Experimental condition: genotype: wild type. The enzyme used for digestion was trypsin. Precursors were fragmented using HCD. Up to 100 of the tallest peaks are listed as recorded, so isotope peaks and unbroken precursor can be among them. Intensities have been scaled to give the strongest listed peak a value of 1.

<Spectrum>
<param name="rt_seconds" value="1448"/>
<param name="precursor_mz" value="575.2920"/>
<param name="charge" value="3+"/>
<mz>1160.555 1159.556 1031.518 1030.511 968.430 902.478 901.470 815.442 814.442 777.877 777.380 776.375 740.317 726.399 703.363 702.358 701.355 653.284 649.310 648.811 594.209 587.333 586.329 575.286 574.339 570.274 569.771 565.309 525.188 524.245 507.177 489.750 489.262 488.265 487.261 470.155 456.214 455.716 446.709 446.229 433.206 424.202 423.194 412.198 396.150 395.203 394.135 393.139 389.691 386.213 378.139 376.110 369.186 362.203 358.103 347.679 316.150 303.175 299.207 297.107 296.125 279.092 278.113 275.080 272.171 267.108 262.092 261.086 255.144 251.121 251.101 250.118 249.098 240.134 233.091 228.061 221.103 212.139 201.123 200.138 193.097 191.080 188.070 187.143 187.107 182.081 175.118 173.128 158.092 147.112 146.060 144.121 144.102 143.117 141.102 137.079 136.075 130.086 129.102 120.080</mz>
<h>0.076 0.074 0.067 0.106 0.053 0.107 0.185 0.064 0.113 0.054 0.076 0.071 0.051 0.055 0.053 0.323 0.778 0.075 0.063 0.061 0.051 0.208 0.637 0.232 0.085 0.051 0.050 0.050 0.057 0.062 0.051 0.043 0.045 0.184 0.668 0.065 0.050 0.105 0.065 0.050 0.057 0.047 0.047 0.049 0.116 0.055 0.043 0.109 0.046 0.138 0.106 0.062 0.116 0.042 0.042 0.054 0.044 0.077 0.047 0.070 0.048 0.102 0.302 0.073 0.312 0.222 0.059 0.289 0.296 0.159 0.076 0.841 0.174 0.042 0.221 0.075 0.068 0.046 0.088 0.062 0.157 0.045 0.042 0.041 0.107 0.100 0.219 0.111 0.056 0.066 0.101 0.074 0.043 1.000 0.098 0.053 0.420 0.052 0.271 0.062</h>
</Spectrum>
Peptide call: [Carbamidomethyl]-IKEHEESLDVTNPR
Confidence in the match: 85%
Not ruled out: other 15%
Elemental formula: C72H118N22O27
Monoisotopic mass: 1722.8537 Da
Intensity explained: 59%
Backbone bonds with an ion: 13 of 13
Observed mass: 1722.854 Da
Order not fixed by the main ion series: none
Interpreted peaks: 143.117 -> a1, 701.355 -> y6, 487.261 -> y4, 586.329 -> y5, 702.358 -> y6+i, 272.171 -> y2, 255.144 -> y2-17, 575.286 -> prec^3, 267.108 -> internal EH, 175.118 -> y1, 587.333 -> y5+i, 901.470 -> y8, 488.265 -> y4+i, 249.098 -> internal EH-18, 386.213 -> y3, 396.150 -> internal EHE, 369.186 -> y3-17, 814.442 -> y7, 173.128 -> internal SL-28, 902.478 -> y8+i, 1030.511 -> y9, 378.139 -> internal EHE-18, 455.716 -> b7^2, 141.102 -> b2-18^2, 201.123 -> internal SL, 1160.555 -> y10+i, 777.380 -> y13^2, 144.121 -> a1+i, 1159.556 -> y10, 1031.518 -> y9+i, 446.709 -> b7-18^2, 815.442 -> y7+i, 649.310 -> y11^2+i, 524.245 -> internal KEHE, 648.811 -> y11^2, 158.092 -> y1-17, 395.203 -> internal KEH, 347.679 -> b5^2, 777.877 -> y13^2+i, 703.363 -> y6+2i, 570.274 -> b9^2+i, 569.771 -> b9^2, 456.214 -> b7^2+i, 565.309 -> b4, 412.198 -> b6^2, 299.207 -> b2, 316.150 -> internal SLD